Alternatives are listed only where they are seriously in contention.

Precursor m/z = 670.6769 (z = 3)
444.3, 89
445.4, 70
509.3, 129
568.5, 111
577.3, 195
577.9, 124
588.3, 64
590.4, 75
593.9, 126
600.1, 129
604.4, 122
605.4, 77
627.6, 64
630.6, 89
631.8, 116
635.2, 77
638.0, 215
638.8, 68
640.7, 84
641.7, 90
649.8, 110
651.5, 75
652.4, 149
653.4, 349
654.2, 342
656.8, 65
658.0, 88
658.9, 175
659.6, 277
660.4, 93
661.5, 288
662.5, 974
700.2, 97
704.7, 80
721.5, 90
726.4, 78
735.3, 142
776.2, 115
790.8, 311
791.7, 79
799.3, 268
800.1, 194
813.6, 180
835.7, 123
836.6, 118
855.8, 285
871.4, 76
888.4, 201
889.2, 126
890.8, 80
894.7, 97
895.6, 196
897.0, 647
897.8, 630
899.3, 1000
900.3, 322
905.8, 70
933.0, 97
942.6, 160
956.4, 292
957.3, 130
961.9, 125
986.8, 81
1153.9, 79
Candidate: VNSLQEIQKEHDEIEAK (confidence 0.98)
Modifications: none; Formula: C85H140N24O32; Monoisotopic mass: 2009.0065 Da; Backbone bonds with an ion: 6 of 16; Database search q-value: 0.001; Measured neutral mass: 2009.009 Da; Order taken from the database: S3-L4, E6-E13, I14-E15, A16-K17
Annotated peaks: 735.3 -> y12^2+, 776.2 -> b13^2+, 799.3 -> y13^2+, 897.0 -> b15^2+, 899.3 -> y15^2+, 956.4 -> y16^2+

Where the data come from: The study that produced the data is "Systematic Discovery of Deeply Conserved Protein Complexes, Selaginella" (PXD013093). Species: Selaginella moellendorffii. Recorded for this sample: run type: fraction series; material: green tissue; extract: native protein extract, size exclusion chromatography; fraction: SEC fraction 20. The protease here was trypsin. Measurements were performed with Orbitrap Fusion Lumos as the instrument. MS2 resolution: low (0.5 m/z tolerance).